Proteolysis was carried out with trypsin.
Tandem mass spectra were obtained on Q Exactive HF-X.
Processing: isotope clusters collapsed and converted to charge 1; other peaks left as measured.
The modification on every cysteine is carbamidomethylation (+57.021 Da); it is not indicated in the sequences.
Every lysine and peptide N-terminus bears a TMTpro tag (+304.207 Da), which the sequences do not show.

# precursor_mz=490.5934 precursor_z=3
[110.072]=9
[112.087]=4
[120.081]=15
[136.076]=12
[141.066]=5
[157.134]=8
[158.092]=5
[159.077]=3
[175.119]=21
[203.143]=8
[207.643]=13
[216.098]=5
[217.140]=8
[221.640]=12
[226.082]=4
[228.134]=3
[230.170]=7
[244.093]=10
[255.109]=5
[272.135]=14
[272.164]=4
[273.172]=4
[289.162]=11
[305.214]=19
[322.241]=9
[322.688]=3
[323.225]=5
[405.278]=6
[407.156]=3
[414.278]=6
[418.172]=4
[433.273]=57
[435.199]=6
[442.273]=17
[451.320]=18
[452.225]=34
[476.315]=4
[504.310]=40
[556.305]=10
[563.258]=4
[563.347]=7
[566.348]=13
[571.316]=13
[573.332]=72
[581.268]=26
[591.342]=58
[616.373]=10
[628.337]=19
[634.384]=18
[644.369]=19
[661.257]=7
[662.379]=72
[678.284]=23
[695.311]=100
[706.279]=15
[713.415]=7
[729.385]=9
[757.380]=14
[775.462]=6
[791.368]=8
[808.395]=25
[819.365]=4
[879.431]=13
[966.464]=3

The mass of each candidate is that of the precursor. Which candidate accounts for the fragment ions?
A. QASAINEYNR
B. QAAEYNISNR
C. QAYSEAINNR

(A)
b and y ions matched: 13 for A, 5 for B and 5 for C.

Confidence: high
Fragment matches:
mz,ion
112.09,imm. R-NH3
136.08,imm. Y
141.07,internal AS-H2O
158.09,y_1-NH3
159.08,internal AS
175.12,y_1
216.10,internal NE-CO
226.08,internal NE-H2O
228.13,internal IN
244.09,internal NE
272.14,y_2-NH3
272.16,internal SAI
289.16,y_2
305.21,intact tag
405.28,a_1
407.16,internal NEY
433.27,b_1
435.20,y_3-NH3
452.23,y_3
476.32,a_2
504.31,b_2
563.26,y_4-H2O
563.35,a_3
573.33,b_3-H2O
581.27,y_4
591.34,b_3
634.38,a_4
644.37,b_4-H2O
662.38,b_4
678.28,y_5-NH3
695.31,y_5
775.46,b_5
791.37,y_6-NH3
808.40,y_6
879.43,y_7
966.46,y_8